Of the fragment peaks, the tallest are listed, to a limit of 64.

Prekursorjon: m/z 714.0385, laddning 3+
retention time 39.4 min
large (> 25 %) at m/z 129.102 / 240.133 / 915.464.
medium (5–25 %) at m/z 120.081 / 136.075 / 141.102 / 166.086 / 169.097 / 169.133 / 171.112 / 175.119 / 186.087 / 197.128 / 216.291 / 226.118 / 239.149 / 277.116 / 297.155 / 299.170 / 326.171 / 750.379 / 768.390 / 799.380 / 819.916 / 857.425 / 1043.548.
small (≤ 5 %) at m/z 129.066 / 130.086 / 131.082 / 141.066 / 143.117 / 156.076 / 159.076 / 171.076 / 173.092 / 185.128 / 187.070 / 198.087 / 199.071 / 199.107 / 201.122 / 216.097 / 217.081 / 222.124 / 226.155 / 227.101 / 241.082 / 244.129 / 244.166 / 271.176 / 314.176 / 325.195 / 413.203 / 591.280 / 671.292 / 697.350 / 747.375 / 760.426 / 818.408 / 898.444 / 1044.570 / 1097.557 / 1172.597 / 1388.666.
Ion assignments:
* 166.086 = y1 +F
* 591.280 = y5
* 747.375 = y6 +R
* 818.408 = y7 +A
* 915.464 = y8 +P
* 1043.548 = y9 +K
* 1172.597 = y10 +E
* 1388.666 = y12 +SE
* 857.425 = y15++ +PVE
* 171.112 = b2 +LG
* 299.170 = b3 +Q
* 1097.557 = b10
* 277.116 = y2-H2O
* 898.444 = y8-NH3
* 143.117 = a2
* 271.176 = a3
* 297.155 = int PAQ
* 325.195 = int PAR
* 326.171 = int PVE
* 413.203 = int PVES
* 120.081 = imm(F)
Possible sequences:
* LGQKPVESEEKPARPAQEF - 99%
Mods: none | Molecular formula: C94H150N26O31 | Explained intensity: 35% | Measured neutral mass: 2139.094 Da | Order not fixed by the main ion series: L1-G2, P5-E7, S8-E9, P15-E18

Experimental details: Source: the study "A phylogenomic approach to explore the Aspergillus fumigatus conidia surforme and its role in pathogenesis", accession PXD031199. Digestion: trypsin. The peptides were measured on Q Exactive HF.